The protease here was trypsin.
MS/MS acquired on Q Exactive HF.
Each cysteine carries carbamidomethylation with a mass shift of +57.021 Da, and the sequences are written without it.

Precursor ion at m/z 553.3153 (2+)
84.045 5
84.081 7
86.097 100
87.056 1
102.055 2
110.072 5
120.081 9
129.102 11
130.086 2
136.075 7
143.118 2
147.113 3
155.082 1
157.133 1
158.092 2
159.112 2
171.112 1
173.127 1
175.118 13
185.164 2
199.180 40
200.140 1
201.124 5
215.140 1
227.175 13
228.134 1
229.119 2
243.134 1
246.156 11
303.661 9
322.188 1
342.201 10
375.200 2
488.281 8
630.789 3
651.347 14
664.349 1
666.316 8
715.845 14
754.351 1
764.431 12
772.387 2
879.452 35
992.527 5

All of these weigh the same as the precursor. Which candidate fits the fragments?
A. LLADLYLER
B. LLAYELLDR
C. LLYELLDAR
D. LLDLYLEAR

LLDLYLEAR (D).

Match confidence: 0.99
Assignments:
| m/z | ion |
|---|---|
| 175.118 | y1+ |
| 246.156 | y2+ |
| 375.200 | y3+ |
| 488.281 | y4+ |
| 651.347 | y5+ |
| 764.431 | y6+ |
| 879.452 | y7+ |
| 992.527 | y8+ |
| 227.175 | b2+ |
| 342.201 | b3+ |
| 158.092 | y1-NH3+ |
| 199.180 | a2+ |
| 201.124 | internal-LD-CO |
| 215.140 | internal-LE-CO |
| 229.119 | internal-LD |
| 243.134 | internal-LE |
| 84.045 | Imm-E-H2O |
| 86.097 | Imm-L/I |
| 102.055 | Imm-E |
| 136.075 | Imm-Y |